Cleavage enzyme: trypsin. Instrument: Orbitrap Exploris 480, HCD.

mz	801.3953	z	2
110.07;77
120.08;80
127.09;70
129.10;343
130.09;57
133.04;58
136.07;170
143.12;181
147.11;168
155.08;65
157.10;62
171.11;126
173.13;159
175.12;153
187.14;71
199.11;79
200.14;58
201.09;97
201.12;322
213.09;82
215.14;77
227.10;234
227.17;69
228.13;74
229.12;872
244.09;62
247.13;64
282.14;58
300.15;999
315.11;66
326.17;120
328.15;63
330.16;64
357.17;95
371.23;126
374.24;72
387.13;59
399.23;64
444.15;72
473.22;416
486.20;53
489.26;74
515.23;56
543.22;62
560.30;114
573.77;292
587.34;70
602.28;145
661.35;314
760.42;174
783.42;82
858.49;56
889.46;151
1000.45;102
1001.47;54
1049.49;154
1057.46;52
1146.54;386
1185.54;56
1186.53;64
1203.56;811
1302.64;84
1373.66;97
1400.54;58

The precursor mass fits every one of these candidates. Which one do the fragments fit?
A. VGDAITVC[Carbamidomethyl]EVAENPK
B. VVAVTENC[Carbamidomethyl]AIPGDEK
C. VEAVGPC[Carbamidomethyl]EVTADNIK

Answer: C (VEAVGPC[Carbamidomethyl]EVTADNIK). b and y ions that find a matching peak: 4 for A, 1 for B and 16 for C.

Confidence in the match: 0.99
Interpreted peaks: 147.11 is y1; 374.24 is y3; 489.26 is y4; 560.30 is y5; 661.35 is y6; 760.42 is y7; 889.46 is y8; 1049.49 is y9; 1146.54 is y10; 573.77 is y10++; 1203.56 is y11; 602.28 is y11++; 1373.66 is y13; 229.12 is b2; 300.15 is b3; 399.23 is b4; 129.10 is y1-H2O; 130.09 is y1-NH3; 1185.54 is y11-H2O; 1186.53 is y11-NH3; 282.14 is b3-H2O; 201.12 is a2; 127.09 is internal-GP-CO; 143.12 is internal-AV-CO; 155.08 is internal-GP; 157.10 is internal-VG; 171.11 is internal-AV; 200.14 is internal-NI-CO; 201.09 is internal-EA; 228.13 is internal-NI; 315.11 is internal-GPC[Carbamidomethyl]; 330.16 is internal-EVT; 357.17 is internal-EAVG; 387.13 is internal-PC[Carbamidomethyl]E; 444.15 is internal-GPC[Carbamidomethyl]E; 133.04 is imm C(cam)